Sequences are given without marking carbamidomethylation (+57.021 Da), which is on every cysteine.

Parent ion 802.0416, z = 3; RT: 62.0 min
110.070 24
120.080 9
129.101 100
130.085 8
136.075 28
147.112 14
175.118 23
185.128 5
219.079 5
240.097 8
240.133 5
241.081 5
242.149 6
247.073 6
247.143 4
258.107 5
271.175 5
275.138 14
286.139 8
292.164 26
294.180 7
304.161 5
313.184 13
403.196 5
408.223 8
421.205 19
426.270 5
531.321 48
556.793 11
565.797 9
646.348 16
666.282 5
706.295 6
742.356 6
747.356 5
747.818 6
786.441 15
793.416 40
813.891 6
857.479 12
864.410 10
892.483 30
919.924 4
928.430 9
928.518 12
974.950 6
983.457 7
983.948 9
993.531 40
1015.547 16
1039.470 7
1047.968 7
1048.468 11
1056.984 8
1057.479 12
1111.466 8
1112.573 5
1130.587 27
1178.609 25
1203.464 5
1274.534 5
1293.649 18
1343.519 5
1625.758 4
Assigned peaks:
  175.118 y1
  531.321 y5
  646.348 y6
  793.416 y7
  892.483 y8
  993.531 y9
  1130.587 y10
  565.797 y10²⁺
  1293.649 y11
  1625.758 y14
  928.430 y16²⁺
  1056.984 y18²⁺
  292.164 b2
  421.205 b3
  275.138 b4²⁺
  1111.466 b9
  1274.534 b10
  706.295 b11²⁺
  271.175 y2-NH3
  1112.573 y10-H2O
  556.793 y10-H2O²⁺
  747.356 y13-H2O²⁺
  919.924 y16-NH3²⁺
  983.457 y17-H2O²⁺
  983.948 y17-NH3²⁺
  1047.968 y18-H2O²⁺
  1048.468 y18-NH3²⁺
  403.196 b3-H2O
  747.818 b12-H2O²⁺
  219.079 int(SM)
  240.097 int(EQ-H2O)
  247.143 int(VF)
  258.107 int(EQ)
  110.070 H immonium
  120.080 F immonium
  136.075 Y immonium
  1057.479 y18²⁺+i
Matches:
* YKEQETNSMYHTVFDGSVLR, probability 99%
Modified residues: none
Mass error: -5.6 ppm
Intensity explained: 61%
Cleavages seen: 12 of 19
Protein match: RNA-binding protein 44 (RBM44, Q6ZP01)
Location: 281-300
Protein's organism: Homo sapiens
Precursor neutral mass: 2403.103 Da

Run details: The sample derives from Homo sapiens. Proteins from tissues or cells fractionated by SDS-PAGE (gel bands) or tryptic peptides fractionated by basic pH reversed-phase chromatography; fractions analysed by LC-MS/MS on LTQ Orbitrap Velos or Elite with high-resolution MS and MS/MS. Experimental condition: clinical group: histologically normal; time: adult; material: ovary; extract: SDS-PAGE gel protein fractionation; method: gel fractionation, LTQ Orbitrap Elite; fraction: 07. Protease used: trypsin. The data were collected using HCD fragmentation.